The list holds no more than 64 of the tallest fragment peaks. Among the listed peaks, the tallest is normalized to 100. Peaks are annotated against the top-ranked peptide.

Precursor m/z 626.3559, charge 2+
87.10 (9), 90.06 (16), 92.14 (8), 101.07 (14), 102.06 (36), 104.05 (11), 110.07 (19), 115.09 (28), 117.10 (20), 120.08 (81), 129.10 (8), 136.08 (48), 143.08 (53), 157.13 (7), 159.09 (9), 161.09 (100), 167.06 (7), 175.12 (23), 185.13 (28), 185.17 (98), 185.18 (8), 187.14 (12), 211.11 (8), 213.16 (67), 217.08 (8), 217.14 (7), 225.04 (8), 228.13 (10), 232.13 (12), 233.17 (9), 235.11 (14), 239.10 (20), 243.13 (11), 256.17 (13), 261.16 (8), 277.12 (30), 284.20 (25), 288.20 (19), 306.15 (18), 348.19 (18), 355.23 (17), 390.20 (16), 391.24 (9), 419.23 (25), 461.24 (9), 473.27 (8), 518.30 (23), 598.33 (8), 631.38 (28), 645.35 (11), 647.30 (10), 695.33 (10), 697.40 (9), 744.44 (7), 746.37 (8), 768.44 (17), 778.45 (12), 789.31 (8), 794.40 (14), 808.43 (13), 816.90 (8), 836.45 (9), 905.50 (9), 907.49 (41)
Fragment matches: {"y1 +A": 90.06, "y2 +A": 161.09, "y3 +A": 232.13, "b2 +VL": 213.16, "b3 +A": 284.20, "b4 +A": 355.23, "b5 +Y": 518.30, "b6 +L": 631.38, "b7 +F": 778.45, "b8 +E": 907.49, "y2-H2O": 143.08, "a2": 185.17, "internal LA-CO": 157.13, "internal LA": 185.13, "internal LF-CO": 233.17, "internal AY": 235.11, "internal EL": 243.13, "internal LAA": 256.17, "internal LF": 261.16, "internal FE": 277.12, "internal AAY": 306.15, "internal AYL": 348.19, "internal LFE": 390.20, "internal LAAY": 419.23, "internal FELA": 461.24, "imm E": 102.06, "imm F": 120.08, "imm Y": 136.08}
Suggested sequence: VLAAYLFELAAA (99%)
Formula: C61H94N12O16 | Precursor mass error: +4.9 ppm | Explained intensity: 67% | Bond coverage: 10 of 11 | Measured neutral mass: 1250.697 Da | Stretches of unproven order: V1-L2

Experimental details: Protein cleavage by trypsin. Fragmented using HCD.